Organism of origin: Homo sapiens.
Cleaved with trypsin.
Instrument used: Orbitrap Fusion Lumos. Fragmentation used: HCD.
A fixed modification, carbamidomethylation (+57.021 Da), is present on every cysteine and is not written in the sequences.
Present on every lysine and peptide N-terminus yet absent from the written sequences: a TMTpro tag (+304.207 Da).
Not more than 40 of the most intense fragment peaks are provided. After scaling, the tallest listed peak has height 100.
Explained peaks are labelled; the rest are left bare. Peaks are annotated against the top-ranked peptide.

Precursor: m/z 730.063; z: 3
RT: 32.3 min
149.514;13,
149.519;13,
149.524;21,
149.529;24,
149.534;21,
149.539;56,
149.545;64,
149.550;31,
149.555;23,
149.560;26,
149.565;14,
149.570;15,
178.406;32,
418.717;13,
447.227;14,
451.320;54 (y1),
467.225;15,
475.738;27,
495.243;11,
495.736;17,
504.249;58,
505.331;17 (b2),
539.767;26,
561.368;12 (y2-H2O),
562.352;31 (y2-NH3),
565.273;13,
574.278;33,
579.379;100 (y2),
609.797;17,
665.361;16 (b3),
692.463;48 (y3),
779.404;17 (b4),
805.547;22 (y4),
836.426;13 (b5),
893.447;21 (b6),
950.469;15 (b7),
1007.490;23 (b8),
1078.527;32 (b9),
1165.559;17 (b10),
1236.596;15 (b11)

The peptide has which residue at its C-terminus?
Lysine, symbol K.

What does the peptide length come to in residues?
Residue count: 16.

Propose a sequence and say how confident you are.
{"SICNGGGGASAM(+15.99)LIQK": "99%"}

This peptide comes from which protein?
Acetyl-CoA acetyltransferase, mitochondrial (ACAT1, P24752), residues 411 to 426.

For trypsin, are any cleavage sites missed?
No, none.

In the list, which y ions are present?
y1, y2, y3 and y4.

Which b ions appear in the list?
b2, b3, b4, b5, b6, b7, b8, b9, b10 and b11.